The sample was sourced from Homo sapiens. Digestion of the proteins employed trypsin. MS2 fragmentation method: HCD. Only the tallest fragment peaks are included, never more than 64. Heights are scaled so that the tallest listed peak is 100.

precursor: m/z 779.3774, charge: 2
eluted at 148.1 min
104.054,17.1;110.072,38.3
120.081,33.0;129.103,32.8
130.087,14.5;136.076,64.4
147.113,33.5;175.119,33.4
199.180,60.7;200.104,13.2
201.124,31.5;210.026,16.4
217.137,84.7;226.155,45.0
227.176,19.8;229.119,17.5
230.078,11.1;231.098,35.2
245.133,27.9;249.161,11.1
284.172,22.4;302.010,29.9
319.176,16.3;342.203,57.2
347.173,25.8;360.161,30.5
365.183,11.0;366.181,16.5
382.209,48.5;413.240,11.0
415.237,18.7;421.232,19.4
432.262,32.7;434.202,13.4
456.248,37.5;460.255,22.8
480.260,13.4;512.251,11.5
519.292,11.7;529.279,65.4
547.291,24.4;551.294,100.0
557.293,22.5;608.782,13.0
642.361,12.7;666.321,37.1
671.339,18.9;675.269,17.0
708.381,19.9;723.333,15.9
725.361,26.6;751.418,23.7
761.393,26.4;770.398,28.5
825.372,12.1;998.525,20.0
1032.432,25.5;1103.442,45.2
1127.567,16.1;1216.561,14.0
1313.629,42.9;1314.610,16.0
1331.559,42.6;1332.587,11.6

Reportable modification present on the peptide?
No modification to report.

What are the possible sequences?
MLDAEDIVNTPKPD
Confidence in the match: almost certain

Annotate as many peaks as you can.
104.054 immonium M | 217.137 a2 | 231.098 y2 | 245.133 b2 | 360.161 b3 | 456.248 y4 | 557.293 y5 | 671.339 y6 | 675.269 b6 | 998.525 y9 | 1127.567 y10 | 1313.629 y12

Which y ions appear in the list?
y2, y4, y5, y6, y9, y10 and y12.